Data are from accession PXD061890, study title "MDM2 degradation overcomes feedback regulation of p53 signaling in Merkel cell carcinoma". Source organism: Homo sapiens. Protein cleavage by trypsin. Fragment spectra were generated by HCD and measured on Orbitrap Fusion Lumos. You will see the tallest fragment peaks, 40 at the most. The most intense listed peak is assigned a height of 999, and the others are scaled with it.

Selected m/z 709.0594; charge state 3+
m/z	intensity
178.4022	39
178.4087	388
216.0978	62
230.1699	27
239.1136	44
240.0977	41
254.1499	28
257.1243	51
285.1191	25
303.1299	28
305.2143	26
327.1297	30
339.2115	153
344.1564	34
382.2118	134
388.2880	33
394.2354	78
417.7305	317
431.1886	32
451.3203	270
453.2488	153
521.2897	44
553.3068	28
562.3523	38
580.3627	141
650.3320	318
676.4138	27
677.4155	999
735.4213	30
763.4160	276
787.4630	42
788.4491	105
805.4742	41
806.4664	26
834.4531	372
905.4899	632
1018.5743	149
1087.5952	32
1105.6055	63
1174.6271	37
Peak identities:
y1: 451.3203
y2: 580.3627
y3: 677.4155
y3 2+: 339.2115
y4: 805.4742
b2: 521.2897
b3: 650.3320
b4: 763.4160
b5: 834.4531
b6: 905.4899
b7: 1018.5743
b8: 1105.6055
y2-H2O: 562.3523
y4-H2O: 787.4630
y4-NH3: 788.4491
y4-H2O 2+: 394.2354
b8-H2O: 1087.5952
b9-H2O: 1174.6271
a4: 735.4213
int SQ: 216.0978
int QQ: 257.1243
int SSQ-H2O: 285.1191
int SSQ: 303.1299
int SQQ: 344.1564
int SSQQ: 431.1886
tag ion: 305.2143
Possible identities:
1) (tmtpro)-SEELAALSSQQPEK(tmtpro)	99%
Modifications: a TMTpro tag on the N-terminus and a TMTpro tag on K14; Share of listed intensity explained: 76%; Bond coverage: 11 of 13; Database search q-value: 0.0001; Protein: NGFI-A-binding protein 1 (NAB1, Q13506); Neutral mass: 2124.156 Da; Order taken from the database: S1-E2, S9-Q10